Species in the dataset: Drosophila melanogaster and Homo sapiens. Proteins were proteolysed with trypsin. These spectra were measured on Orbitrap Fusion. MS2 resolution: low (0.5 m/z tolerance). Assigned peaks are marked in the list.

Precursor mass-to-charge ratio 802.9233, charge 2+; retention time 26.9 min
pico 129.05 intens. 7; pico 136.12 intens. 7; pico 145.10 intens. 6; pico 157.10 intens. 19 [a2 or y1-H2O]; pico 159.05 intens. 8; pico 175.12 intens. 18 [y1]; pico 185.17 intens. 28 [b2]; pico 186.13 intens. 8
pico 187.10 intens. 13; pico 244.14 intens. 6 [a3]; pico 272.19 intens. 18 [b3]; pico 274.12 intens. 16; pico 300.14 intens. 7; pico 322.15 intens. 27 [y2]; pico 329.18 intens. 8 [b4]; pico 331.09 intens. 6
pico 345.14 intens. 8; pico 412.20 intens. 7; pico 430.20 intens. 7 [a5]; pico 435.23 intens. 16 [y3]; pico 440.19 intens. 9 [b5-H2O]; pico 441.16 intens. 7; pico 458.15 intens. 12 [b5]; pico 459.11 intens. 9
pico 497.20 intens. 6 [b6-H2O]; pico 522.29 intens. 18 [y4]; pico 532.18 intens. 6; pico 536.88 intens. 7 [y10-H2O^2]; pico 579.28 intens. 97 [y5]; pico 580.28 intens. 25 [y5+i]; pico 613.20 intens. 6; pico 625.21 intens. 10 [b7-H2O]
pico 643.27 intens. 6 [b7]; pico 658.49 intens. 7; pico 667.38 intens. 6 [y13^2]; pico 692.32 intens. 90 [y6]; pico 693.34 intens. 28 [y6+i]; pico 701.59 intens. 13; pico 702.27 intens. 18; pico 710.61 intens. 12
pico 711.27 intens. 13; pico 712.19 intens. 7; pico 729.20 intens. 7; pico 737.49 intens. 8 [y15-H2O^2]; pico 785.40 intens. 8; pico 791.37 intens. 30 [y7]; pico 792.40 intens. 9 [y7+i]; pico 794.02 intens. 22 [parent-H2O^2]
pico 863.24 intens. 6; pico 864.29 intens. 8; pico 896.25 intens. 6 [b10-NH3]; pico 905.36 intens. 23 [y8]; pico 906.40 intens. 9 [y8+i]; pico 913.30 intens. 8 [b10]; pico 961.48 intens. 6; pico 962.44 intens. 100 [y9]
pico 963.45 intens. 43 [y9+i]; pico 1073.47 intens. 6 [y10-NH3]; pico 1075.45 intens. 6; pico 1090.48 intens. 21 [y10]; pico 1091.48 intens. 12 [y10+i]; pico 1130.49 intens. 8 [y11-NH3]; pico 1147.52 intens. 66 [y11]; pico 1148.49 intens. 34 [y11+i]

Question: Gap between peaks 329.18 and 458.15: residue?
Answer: Gap 128.97: glutamate (E), residue mass 129.04.

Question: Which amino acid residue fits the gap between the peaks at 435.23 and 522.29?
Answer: The observed gap, 87.06, agrees with the residue mass of serine (S), 87.03.

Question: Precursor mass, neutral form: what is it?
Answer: M = (m/z − 1.00728) × 2 = 1603.832 Da.

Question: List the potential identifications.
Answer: LASGEGQGNVLGSIFR
Estimated confidence: very high
Competing matches: -

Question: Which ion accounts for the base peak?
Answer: The peak at m/z 962.44 is the ion y9, which here means the last 9 residues (GNVLGSIFR), charge 1+.

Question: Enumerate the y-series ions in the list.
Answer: y1, y2, y3, y4, y5, y6, y7, y8, y9, y10, y11 and y13.